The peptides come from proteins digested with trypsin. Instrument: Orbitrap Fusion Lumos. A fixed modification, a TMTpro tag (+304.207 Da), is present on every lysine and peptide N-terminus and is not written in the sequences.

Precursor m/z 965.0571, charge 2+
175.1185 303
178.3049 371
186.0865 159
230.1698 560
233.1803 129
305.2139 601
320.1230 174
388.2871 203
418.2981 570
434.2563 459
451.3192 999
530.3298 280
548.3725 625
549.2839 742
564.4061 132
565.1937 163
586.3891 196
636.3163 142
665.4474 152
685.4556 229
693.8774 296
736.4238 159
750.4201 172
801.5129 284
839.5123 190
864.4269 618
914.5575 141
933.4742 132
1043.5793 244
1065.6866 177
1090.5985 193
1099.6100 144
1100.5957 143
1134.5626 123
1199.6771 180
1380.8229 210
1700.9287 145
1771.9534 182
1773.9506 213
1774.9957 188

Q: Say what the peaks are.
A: 451.3192 [y1 +K], 564.4061 [y2 +I], 665.4474 [y3 +T], 839.5123 [y5 +SS], 1065.6866 [y7 +IL], 1380.8229 [y10 +SID], 434.2563 [b1 +E], 549.2839 [b2 +N(+0.98)], 636.3163 [b3 +S], 864.4269 [b5 +ID], 1090.5985 [b7 +IL], 305.2139 [whole tag]

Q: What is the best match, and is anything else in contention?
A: EN(+0.98)SIDILSSTIK [99%]

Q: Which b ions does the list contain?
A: b1, b2, b3, b5 and b7.

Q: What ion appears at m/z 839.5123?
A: The signal at m/z 839.5123 is annotated y5: the last 5 residues (SSTIK), charge 1+.